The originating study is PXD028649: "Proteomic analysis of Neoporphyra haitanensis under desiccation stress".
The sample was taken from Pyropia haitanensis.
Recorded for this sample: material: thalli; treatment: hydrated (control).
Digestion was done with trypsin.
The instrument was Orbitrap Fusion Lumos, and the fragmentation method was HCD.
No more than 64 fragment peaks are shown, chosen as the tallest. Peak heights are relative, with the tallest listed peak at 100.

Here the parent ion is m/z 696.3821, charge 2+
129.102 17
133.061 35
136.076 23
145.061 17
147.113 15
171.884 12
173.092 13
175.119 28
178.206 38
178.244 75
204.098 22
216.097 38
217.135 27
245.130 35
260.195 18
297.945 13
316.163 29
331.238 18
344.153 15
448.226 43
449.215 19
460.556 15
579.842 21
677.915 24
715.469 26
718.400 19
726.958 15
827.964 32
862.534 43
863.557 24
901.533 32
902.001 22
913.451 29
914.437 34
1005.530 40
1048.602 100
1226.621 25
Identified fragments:
y1 +K: 147.11
y2 +I: 260.20
y3 +A: 331.24
y7: 715.47
y8 +F: 862.53
y10 +GE: 1048.60
b2 +SG: 145.06
b3 +A: 216.10
b4 +Q: 344.15
y1-H2O: 129.10
a4: 316.16
Proposed sequence: SGAQGEFTGLLAIK (0.99)
Modified residues: none; Formula: C62H102N16O20; Calculated mass: 1390.7456 Da; Precursor mass error: +2.9 ppm; Intensity explained: 32%; Bond coverage: 8 of 13; Source protein: Uncharacterized protein (I4F81_010392, A0ACC3CCR9); Neutral mass: 1390.750 Da; Cleavage: one end was not made by the enzyme